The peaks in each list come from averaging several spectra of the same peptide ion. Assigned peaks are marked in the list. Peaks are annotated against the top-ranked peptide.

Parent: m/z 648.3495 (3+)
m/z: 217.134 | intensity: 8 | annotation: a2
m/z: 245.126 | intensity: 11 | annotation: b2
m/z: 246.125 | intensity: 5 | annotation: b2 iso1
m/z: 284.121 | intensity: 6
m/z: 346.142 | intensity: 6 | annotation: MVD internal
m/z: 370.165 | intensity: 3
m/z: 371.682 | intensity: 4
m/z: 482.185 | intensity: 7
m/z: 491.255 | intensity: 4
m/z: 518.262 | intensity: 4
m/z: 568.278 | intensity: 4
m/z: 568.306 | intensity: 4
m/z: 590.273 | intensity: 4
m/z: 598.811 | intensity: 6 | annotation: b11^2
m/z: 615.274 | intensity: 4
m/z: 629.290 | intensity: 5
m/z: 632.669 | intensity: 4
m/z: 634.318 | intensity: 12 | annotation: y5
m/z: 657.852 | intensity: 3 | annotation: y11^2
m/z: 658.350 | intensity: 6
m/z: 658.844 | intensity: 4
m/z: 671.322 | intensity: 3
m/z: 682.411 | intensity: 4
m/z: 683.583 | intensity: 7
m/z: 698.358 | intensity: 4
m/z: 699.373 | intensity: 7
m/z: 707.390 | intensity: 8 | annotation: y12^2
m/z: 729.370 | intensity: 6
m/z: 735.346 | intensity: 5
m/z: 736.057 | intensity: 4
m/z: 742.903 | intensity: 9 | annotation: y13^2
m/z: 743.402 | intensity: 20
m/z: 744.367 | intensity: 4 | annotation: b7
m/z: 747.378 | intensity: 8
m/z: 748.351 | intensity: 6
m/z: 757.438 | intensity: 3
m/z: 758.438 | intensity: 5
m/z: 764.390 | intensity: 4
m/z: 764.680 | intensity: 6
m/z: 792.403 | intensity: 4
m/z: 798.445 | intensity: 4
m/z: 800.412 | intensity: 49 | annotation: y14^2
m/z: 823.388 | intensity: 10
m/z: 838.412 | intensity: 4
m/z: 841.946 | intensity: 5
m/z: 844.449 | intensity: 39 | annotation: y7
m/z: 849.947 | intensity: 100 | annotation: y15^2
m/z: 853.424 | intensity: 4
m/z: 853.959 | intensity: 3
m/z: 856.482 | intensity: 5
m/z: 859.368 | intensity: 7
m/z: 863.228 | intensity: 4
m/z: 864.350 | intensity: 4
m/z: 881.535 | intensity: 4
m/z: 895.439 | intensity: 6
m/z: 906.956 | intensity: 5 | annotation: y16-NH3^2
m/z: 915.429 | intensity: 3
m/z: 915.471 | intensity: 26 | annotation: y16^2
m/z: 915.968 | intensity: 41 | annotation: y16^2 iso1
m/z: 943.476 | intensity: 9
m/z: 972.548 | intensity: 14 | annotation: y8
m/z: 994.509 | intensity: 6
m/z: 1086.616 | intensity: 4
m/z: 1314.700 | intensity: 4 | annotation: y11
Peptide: LMVDAVDNIKPIC(cam)EVVK
Confidence in the match: 99%
Chemical formula: C85H147N21O26S2 | Monoisotopic mass: 1942.0268 Da | Share of listed intensity explained: 59%

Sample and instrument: Sample from Zea mays. Fragmentation: CID.